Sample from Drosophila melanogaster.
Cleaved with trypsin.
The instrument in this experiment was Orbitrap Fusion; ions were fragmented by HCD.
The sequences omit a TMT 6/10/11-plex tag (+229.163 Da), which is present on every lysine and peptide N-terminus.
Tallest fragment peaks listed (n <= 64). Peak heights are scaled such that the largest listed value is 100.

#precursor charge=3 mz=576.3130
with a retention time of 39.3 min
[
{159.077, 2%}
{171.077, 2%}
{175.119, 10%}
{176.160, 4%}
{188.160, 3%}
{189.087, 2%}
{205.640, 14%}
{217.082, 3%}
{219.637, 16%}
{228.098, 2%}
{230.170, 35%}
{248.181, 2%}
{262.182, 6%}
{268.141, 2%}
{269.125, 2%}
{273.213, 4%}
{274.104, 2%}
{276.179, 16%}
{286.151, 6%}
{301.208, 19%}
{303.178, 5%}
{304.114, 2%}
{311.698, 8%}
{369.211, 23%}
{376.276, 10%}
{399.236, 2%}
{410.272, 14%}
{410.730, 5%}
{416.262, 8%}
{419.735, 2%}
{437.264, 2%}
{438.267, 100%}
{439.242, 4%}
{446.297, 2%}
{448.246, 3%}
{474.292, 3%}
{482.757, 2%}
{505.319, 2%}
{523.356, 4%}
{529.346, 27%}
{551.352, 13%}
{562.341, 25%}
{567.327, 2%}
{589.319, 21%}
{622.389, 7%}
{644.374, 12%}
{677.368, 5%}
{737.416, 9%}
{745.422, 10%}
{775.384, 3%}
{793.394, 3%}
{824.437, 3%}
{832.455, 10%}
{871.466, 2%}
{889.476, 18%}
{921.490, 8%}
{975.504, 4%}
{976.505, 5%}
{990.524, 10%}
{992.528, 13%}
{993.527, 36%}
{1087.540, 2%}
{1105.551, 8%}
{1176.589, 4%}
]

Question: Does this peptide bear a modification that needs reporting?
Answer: The answer is no.

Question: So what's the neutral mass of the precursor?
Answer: Evaluating 3 × (m/z − 1.00728) gives 1725.917 Da.

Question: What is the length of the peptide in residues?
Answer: Its length is 14 residues.

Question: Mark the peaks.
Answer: 175.119 -> y1 | 303.178 -> y2 | 416.262 -> y3 | 529.346 -> y4 | 644.374 -> y5 | 745.422 -> y6 | 832.455 -> y7 | 889.476 -> y8 | 990.524 -> y9 | 1105.551 -> y10 | 1176.589 -> y11 | 301.208 -> b1 | 438.267 -> b2 | 219.637 -> b2^2+ | 551.352 -> b3 | 276.179 -> b3^2+ | 622.389 -> b4 | 311.698 -> b4^2+ | 737.416 -> b5 | 369.211 -> b5^2+ | 419.735 -> b6^2+ | 448.246 -> b7^2+ | 286.151 -> y2-NH3 | 399.236 -> y3-NH3 | 871.466 -> y8-H2O | 1087.540 -> y10-H2O | 410.730 -> b6-H2O^2+ | 439.242 -> b7-H2O^2+ | 482.757 -> b8-H2O^2+ | 273.213 -> a1 | 410.272 -> a2 | 523.356 -> a3 | 159.077 -> internal TG | 171.077 -> internal ST-H2O | 189.087 -> internal ST | 217.082 -> internal DT | 274.104 -> internal DTG | 304.114 -> internal STD | 230.170 -> tag ion

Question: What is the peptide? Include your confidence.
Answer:
#1 AHLADTGSTDLLQR - 99%

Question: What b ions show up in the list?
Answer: b1, b2, b3, b4, b5, b6 and b7.

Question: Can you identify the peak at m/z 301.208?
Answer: Peak at m/z 301.208, assigned b1: the first residue (A), charge 1+.

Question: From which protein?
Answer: Laminin subunit alpha (LanA, Q00174), residues 2494 to 2507 (other genes whose proteins hold it: 1).

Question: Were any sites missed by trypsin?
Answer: It has none.